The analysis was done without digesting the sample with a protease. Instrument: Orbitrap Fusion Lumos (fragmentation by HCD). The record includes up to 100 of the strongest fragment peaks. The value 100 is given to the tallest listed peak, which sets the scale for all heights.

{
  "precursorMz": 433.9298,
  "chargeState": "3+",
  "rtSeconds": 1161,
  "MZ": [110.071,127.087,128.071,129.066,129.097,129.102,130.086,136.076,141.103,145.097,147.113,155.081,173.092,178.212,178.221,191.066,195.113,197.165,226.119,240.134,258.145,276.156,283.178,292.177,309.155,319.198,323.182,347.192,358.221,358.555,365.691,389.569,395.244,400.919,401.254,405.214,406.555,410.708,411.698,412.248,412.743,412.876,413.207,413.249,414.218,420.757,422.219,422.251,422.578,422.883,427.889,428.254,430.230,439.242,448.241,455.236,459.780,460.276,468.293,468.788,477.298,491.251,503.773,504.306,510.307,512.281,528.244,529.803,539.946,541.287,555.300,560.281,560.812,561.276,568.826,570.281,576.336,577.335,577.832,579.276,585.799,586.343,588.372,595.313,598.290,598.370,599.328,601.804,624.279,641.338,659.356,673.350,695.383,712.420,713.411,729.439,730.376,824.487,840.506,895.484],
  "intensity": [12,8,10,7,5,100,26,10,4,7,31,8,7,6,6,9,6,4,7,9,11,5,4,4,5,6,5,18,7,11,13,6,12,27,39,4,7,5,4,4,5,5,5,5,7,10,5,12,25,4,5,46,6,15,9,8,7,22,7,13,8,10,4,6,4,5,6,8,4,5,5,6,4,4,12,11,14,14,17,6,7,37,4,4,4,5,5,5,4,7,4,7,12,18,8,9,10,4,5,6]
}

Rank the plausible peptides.
KIREANKLAEK
Confidence: 0.99

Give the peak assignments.
147.11 [y1 +K], 276.16 [y2 +E], 347.19 [y3 +A], 460.28 [y4 +L], 588.37 [y5 +K], 529.80 [y9++], 586.34 [y10++ +I], 598.37 [b5], 840.51 [b7 +NK], 420.76 [b7++], 477.30 [b8++ +L], 577.34 [b10++ +AE], 129.10 [y1-H2O], 130.09 [y1-NH3], 258.15 [y2-H2O], 577.83 [y10-NH3++], 510.31 [b4-NH3], 695.38 [b6-NH3], 412.25 [b7-NH3++], 468.29 [b8-H2O++], 468.79 [b8-NH3++], 504.31 [b9-NH3++], 568.83 [b10-NH3++], 428.25 [precursor-NH3+++]

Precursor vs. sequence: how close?
Calc. m/z 433.9296, error +0.4 ppm.

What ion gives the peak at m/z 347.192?
m/z 347.192, ion y3, the last 3 residues (AEK), charge 1+.

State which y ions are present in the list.
y1, y2, y3, y4, y5, y9 and y10.

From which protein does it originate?
Pescadillo homolog (PES1, O00541), residues 558 to 568.